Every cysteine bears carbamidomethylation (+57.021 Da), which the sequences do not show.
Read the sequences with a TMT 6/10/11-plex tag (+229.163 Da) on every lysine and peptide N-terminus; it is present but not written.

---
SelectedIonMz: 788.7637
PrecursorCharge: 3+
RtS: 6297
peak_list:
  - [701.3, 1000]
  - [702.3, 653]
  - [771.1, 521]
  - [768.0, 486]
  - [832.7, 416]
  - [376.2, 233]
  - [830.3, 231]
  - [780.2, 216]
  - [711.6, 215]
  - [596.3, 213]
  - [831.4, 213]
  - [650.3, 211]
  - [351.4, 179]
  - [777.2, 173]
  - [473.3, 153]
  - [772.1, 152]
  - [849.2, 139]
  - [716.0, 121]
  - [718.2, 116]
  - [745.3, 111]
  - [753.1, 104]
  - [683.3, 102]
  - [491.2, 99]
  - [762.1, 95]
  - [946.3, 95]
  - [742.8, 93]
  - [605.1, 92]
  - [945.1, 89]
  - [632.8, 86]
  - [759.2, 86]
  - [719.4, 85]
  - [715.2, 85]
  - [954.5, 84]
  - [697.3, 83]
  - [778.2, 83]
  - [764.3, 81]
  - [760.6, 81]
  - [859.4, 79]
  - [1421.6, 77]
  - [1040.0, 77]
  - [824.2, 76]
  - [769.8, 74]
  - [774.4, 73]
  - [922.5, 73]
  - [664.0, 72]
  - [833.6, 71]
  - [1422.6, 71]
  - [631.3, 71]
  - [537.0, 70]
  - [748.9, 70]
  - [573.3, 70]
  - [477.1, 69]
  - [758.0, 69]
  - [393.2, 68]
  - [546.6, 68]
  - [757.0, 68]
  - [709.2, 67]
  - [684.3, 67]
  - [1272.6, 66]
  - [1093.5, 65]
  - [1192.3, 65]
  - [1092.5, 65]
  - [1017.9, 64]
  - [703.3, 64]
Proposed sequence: YPDILNFVDDLEPLDK
Match confidence: 0.99
PTMs: only the fixed ones | Mass error: +1.1 ppm | Intensity explained: 41% | Backbone bonds with an ion: 10 of 15 | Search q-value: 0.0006 | Neutral mass: 2363.269 Da
Peaks accounted for: 376.2 y1; 491.2 y2; 701.3 y4; 351.4 y4++; 830.3 y5; 1272.6 y9; 393.2 b1; 605.1 b3; 718.2 b4; 1092.5 b7; 596.3 b8++; 1421.6 b10; 711.6 b10++; 768.0 b11++; 832.7 b12++; 683.3 y4-H2O; 1422.6 b10 M+1

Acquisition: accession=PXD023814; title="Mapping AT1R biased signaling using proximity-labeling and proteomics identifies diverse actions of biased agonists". Sample: Homo sapiens. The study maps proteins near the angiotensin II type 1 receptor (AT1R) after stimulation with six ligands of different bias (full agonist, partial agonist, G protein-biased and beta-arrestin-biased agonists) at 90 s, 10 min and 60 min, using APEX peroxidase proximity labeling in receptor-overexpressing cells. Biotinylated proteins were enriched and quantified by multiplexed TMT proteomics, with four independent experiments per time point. Experimental condition: material: cells (streptavidin-enriched proximity-labeled proteins); genotype: doxycycline-inducible AT1R-APEX overexpression; extract: biotin-streptavidin enrichment; method: TMT multiplexed labeling, Orbitrap. Proteins were proteolysed with trypsin. Fragmentation: CID. Expect fragment mass errors of up to 0.5 m/z.